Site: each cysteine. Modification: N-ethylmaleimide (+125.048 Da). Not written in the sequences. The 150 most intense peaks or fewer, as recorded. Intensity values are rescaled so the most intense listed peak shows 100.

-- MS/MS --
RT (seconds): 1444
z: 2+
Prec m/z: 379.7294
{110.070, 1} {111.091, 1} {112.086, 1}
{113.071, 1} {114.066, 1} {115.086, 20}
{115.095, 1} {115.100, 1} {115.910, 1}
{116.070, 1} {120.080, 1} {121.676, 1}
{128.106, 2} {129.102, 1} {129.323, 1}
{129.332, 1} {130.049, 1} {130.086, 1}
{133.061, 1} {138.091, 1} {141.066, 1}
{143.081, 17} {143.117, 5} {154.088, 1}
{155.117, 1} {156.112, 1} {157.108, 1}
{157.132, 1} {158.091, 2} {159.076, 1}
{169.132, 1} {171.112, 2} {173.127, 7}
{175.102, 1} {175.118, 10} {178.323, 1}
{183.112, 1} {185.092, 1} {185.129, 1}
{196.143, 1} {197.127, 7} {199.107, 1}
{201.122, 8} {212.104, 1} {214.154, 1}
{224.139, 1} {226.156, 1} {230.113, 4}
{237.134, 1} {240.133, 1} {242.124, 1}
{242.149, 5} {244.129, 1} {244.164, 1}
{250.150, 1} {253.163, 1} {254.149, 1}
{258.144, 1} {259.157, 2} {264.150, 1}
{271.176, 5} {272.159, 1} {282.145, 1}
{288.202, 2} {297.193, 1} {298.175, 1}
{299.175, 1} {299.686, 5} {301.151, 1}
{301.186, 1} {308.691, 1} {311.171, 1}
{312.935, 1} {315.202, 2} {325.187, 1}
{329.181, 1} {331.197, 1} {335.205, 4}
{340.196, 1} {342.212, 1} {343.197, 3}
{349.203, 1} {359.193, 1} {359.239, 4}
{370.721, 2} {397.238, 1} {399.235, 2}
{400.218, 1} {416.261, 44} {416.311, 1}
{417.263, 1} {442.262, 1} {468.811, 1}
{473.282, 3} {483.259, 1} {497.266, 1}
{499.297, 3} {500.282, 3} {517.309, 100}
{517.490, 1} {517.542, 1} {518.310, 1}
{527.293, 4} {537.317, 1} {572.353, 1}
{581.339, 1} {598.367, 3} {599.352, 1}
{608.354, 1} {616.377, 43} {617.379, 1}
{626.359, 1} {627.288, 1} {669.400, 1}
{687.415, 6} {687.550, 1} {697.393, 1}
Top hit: AAVTGAIR (confidence 0.99)
Modified residues: none
Molecular formula: C32H59N11O10
Share of listed intensity explained: 89%
Bonds covered: 7 of 7
Order not fixed by the main ion series: none
What each peak is: 517.309: y(5) | 416.261: y(4) | 616.377: y(6) | 115.086: a(2) | 143.081: b(2) | 175.118: y(1) | 201.122: internal-VT | 173.127: internal-VT-28 | 687.415: y(7) | 242.149: b(3) | 143.117: internal-AV-28 | 299.686: y(6)-18^2+ | 271.176: y(2)-17 | 335.205: y(7)-18^2+ | 230.113: internal-TGA | 359.239: y(3) | 343.197: b(4) | 598.367: y(6)-18 | 500.282: y(5)-17 | 499.297: y(5)-18 | 259.157: y(5)^2+ | 288.202: y(2) | 370.721: prec-18^2+ | 171.112: internal-AV | 315.202: a(4) | 158.091: y(1)-17 | 399.235: y(4)-17 | 159.076: internal-TG | 308.691: y(6)^2+ | 518.310: y(5) 13C | 272.159: internal-AVT | 599.352: y(6)-17 | 329.181: internal-AVTG | 342.212: y(3)-17 | 183.112: internal-VT-18 | 240.133: internal-VTG-18 | 325.187: b(4)-18 | 669.400: y(7)-18 | 617.379: y(6) 13C | 254.149: internal-AVT-18 | 157.132: internal-AI-28 | 185.129: internal-AI | 250.150: y(5)-18^2+ | 112.086: imm R-17 | 212.104: internal-TGA-18 | 214.154: a(3) | 157.108: y(1)-18 | 400.218: b(5) | 417.263: y(4) 13C | 224.139: b(3)-18 | 258.144: internal-VTG | 141.066: internal-TG-18

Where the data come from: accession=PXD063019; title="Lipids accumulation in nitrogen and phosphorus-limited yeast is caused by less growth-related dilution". Species listed for the study: Yarrowia lipolytica and Rhodotorula toruloides. Sample conditions: strain: IFO0880; material: cells; method: label-free data-dependent acquisition, Orbitrap Fusion Lumos. Peptides were produced with trypsin as the protease. Fragmentation = HCD.